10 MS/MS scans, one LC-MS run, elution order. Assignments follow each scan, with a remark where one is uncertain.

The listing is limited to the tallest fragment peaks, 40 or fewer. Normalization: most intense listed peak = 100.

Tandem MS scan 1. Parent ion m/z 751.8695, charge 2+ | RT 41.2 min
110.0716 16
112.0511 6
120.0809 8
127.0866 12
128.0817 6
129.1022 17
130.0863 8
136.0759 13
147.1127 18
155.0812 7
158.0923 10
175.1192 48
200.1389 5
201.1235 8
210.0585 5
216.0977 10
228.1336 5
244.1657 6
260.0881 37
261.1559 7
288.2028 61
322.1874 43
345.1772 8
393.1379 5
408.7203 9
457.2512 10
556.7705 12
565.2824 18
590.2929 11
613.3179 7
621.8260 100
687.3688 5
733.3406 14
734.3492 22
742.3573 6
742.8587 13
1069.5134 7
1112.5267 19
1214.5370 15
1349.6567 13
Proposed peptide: SGDLPSENREELR via the M+1 peak, probability 90%
Molecular formula: C60H100N20O25 | Intensity explained: 55% | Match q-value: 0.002 | Residues whose order the peaks leave open: S1-D3, P5-E7, N8-E11
Peak assignments:
158.09	y(1)-NH3
175.12	y(1)
260.09	b(3)
288.20	y(2)
408.72	y(6)++
556.77	y(9)-NH3++
565.28	y(9)++
613.32	y(10)-NH3++
621.83	y(10)++
742.36	parent-H2O++
742.86	parent-NH3++
1112.53	y(9)-NH3
1214.54	b(11)

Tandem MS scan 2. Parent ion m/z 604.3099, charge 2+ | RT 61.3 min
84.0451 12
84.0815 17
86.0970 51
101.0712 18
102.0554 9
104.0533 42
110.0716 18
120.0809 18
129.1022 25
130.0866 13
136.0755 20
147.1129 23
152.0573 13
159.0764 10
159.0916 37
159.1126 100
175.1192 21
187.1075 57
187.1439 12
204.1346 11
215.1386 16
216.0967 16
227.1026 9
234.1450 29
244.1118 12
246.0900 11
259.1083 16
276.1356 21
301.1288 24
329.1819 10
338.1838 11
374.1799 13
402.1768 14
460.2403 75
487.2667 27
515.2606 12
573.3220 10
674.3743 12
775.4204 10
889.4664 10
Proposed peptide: SVMNTTLPESK via the M+1 peak, probability 99%
Molecular formula: C50H87N13O19S | Intensity explained: 63% | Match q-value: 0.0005 | Source protein: Probable phospholipid-transporting ATPase tat-5 (tat-5, G5EBH1) | Residues whose order the peaks leave open: S1-V2, P8-E9
Peak assignments:
84.05	imm. E-H2O
84.08	imm. K-NH3
86.10	imm. L/I
102.06	imm. E
104.05	imm. M
129.10	y(1)-H2O
130.09	y(1)-NH3
147.11	y(1)
159.11	a(2)
187.11	b(2)
187.14	internal-TL-CO
215.14	internal-TL
216.10	internal-NT
227.10	internal-PE
234.15	y(2)
246.09	internal-MN
460.24	y(4)
573.32	y(5)
674.37	y(6)
775.42	y(7)
889.47	y(8)

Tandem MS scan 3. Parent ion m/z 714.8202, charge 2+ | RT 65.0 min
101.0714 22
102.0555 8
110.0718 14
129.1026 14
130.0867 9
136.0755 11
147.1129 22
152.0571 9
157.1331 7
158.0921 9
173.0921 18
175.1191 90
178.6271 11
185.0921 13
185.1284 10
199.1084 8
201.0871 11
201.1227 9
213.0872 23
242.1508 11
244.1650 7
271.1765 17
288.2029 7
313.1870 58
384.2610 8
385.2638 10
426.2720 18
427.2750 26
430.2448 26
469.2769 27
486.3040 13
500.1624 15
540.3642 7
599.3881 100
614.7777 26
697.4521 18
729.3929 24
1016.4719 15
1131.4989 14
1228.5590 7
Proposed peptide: AEPDN(deam)GDPTTPWK, probability 95%
Molecular formula: C62H89N15O24 | Intensity explained: 27% | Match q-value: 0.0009 | Source protein: long-chain-fatty-acid--CoA ligase (acs-17, A0A4V0ING4) | Residues whose order the peaks leave open: A1-E2, N5-D7, P8-T10, P11-W12
Peak assignments:
102.06	imm. E
129.10	y(1)-H2O
130.09	y(1)-NH3
147.11	y(1)
173.09	a(2)
201.09	b(2)
430.24	y(3)
500.16	internal-PDN(deam)GD
614.78	y(11)++
729.39	y(6)
1016.47	y(9)
1131.50	y(10)
1228.56	y(11)

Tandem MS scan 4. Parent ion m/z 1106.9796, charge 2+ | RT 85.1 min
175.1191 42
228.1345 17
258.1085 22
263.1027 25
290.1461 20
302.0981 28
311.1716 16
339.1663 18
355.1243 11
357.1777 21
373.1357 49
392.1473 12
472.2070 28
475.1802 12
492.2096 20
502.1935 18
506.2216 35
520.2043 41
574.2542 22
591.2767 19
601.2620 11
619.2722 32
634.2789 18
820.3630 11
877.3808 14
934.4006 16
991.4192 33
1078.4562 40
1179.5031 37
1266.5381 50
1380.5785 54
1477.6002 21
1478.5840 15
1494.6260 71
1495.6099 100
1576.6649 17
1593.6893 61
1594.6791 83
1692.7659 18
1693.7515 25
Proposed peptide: FDEGAVVNNSTSGGGWQSEDR via the M+1 peak, probability 75%; alternatively FDEGAVVN(deam)NSTSGGGWQSEDR, probability 15%
The extra dalton could be deamidation or an isotope peak.
Peak assignments, assuming the first:
175.12	y(1)
228.13	internal-GAV
258.11	internal-EGA
263.10	b(2)
290.15	y(2)
302.10	internal-DEG
357.18	internal-EGAV
373.14	internal-DEGA
392.15	b(3)
492.21	a(5)
502.19	b(5)-H2O
506.22	y(4)
520.20	b(5)
591.28	a(6)
601.26	b(6)-H2O
619.27	b(6)
634.28	y(5)
820.36	y(6)
877.38	y(7)
934.40	y(8)
991.42	y(9)
1078.46	y(10)
1179.50	y(11)
1266.54	y(12)
1380.58	y(13)
1477.60	y(14)-NH3
1494.63	y(14)
1576.66	y(15)-NH3
1593.69	y(15)
1594.68	y(15) iso1
1692.77	y(16)

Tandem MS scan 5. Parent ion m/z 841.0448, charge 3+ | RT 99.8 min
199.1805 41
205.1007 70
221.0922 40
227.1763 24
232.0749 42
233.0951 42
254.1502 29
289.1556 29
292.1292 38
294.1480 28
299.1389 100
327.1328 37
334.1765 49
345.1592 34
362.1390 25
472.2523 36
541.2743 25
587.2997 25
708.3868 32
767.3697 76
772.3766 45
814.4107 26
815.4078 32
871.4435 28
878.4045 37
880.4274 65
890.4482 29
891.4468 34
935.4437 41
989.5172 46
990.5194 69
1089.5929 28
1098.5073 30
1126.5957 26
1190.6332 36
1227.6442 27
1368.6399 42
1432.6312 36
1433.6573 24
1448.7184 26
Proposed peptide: VAYYYDSNIGNYYYGQGHVM(ox)K, probability 90%
Molecular formula: C116H157N27O35S | Intensity explained: 21% | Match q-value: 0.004 | Source protein: Histone deacetylase 1 (hda-1, O17695) | Residues whose order the peaks leave open: V1-Y3, Y4-I9, G10-Y12, G15-Q16, G17-V19, M20-K21
Peak assignments:
294.15	y(2)
334.18	b(3)
587.30	y(5)
772.38	y(7)
871.44	y(8)-CH4SO
935.44	y(8)
1098.51	y(9)
1368.64	y(12)-CH4SO
1432.63	y(12)

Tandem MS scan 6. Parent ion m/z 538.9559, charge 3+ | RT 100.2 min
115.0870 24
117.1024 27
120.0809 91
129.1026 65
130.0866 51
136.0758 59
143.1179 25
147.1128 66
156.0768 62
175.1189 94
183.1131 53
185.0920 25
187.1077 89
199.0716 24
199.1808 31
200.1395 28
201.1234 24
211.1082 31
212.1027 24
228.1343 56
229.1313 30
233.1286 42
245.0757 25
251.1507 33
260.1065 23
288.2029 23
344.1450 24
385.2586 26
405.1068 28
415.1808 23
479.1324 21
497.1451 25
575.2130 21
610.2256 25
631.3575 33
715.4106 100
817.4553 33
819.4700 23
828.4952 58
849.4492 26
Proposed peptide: VC(cam)DEVAIIGSK(cm)PLR, probability 40%; alternatively anything else, probability 60%
Peak assignments:
175.12	y(1)
260.11	b(2)
288.20	y(2)
344.15	internal-DEV
385.26	y(3)
405.11	internal-C(cam)DE
415.18	internal-DEVA
715.41	y(6)
828.50	y(7)

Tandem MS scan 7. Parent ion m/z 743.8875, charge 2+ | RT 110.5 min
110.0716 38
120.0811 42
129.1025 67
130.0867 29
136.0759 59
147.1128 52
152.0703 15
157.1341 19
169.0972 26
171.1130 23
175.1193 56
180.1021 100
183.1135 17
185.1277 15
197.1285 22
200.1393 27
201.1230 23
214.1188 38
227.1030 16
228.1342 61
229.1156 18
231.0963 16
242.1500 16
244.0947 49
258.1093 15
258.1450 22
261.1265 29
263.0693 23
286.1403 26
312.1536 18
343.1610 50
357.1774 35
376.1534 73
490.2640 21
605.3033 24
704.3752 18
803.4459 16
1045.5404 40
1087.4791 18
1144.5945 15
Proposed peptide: VNEVNQVVLW(ox)DR, probability 70%; alternatively anything else, probability 30%
Peak assignments:
175.12	y(1)
214.12	b(2)
343.16	b(3)
605.30	y(4)
704.38	y(5)
803.45	y(6)
1045.54	y(8)

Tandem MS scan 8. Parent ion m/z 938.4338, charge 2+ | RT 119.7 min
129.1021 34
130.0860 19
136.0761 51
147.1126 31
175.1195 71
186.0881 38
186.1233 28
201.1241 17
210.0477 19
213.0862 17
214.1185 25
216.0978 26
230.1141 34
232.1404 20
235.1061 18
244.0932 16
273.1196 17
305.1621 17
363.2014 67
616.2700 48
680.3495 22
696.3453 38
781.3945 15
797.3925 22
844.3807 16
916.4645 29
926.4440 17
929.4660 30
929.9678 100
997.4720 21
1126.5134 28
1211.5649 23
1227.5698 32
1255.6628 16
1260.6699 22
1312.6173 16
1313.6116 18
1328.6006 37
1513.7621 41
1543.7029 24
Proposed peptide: GGAFSQTTEAETP(ox)FGFGR, probability 70%; alternatively anything else, probability 30%
Peak assignments:
175.12	y(1)
186.09	b(3)
232.14	y(2)
696.35	y(6)
797.39	y(7)
926.44	y(8)
997.47	y(9)
1126.51	y(10)
1227.57	y(11)
1328.60	y(12)
1543.70	y(14)

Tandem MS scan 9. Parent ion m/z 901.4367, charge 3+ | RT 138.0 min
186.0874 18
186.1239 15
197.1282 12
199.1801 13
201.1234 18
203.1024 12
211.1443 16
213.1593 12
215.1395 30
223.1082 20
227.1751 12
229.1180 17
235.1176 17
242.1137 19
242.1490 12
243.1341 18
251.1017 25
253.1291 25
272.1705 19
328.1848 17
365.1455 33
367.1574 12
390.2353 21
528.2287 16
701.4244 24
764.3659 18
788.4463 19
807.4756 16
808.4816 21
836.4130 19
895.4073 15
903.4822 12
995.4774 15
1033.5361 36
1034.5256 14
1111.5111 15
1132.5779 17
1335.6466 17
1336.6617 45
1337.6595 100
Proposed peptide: LETTATYDPATEEFVMNSPTITAAK via the M+1 peak, probability 55%; alternatively LETTATYDPATEEFVMN(deam)SPTITAAK, probability 35%
The extra dalton could be deamidation or an isotope peak.
Source protein: Acyl-coenzyme A oxidase (acox-1.6, Q93839)
Peak assignments, assuming the first:
201.12	y(2)-NH3
215.14	a(2)
243.13	b(2)
390.24	y(4)
528.23	internal-PATEE
701.42	y(7)
788.45	y(8)
895.41	b(8)
1033.54	y(10)

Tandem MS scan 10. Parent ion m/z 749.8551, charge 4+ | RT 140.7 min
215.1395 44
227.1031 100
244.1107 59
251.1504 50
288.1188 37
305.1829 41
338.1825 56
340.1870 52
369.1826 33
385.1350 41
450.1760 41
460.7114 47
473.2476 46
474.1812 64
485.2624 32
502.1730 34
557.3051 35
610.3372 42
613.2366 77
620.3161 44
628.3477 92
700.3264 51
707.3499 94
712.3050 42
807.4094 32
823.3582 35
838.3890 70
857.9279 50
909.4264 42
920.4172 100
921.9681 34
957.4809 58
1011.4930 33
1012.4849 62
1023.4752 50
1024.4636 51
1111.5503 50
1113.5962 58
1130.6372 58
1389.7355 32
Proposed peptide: EM(ox)GWIADTYAQTIGHLDRDASAC(cam)ITGK, probability 35%; alternatively EMGW(ox)IADTYAQTIGHLDRDASAC(cam)ITGK, probability 25%; alternatively anything else, probability 40%
The fragments leave the site open.
Peak assignments, assuming the first:
305.18	y(3)
502.17	b(4)-H2O
807.41	y(8)
857.93	y(16)++
921.97	y(17)++
957.48	y(18)++

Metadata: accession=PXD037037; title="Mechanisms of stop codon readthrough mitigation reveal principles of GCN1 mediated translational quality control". Species listed for the study: Caenorhabditis elegans and Homo sapiens. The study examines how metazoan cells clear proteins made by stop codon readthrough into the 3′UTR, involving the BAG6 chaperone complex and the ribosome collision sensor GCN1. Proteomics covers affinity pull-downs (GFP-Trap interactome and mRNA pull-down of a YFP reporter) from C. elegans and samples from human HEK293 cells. The proteins were cleaved with trypsin. For these measurements the instrument was Q Exactive HF and fragmentation was done by HCD.